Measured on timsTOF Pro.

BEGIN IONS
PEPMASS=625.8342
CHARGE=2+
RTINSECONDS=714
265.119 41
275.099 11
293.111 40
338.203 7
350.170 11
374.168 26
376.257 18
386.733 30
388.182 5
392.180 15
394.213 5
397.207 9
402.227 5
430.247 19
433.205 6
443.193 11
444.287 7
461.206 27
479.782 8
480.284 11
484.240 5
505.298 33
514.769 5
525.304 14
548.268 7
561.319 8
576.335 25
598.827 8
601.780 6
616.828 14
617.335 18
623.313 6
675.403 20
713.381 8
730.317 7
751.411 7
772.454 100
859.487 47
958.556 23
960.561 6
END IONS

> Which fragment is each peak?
{"y3": 376.26, "y4": 505.30, "y5": 576.34, "y6": 675.40, "y6^2+": 338.20, "y7": 772.45, "y7^2+": 386.73, "y8": 859.49, "y8^2+": 430.25, "y9": 958.56, "y9^2+": 479.78, "y10^2+": 561.32, "b2": 293.11, "b3": 392.18, "b2-H2O": 275.10, "b3-H2O": 374.17, "b4-H2O": 461.21, "a2": 265.12, "precursor-H2O^2+": 616.83, "internal YVS": 350.17, "internal PVAE": 397.21, "internal PVAEK": 525.30, "precursor-H2O^2+ 13C": 617.34}

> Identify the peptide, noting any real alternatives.
EYVSPVAEKTK
Conf.: 99%

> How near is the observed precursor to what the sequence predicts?
The calculated m/z equals 625.8350; accordingly, the error equals -1.3 ppm.

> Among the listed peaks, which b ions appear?
b2 and b3.

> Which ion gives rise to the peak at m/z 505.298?
It is y4 at m/z 505.298: the last 4 residues (EKTK), charge 1+.

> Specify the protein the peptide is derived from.
Seed biotin-containing protein SBP65 (LOC101504303, A0A1S2XET4, Cicer arietinum), residues 342 to 352.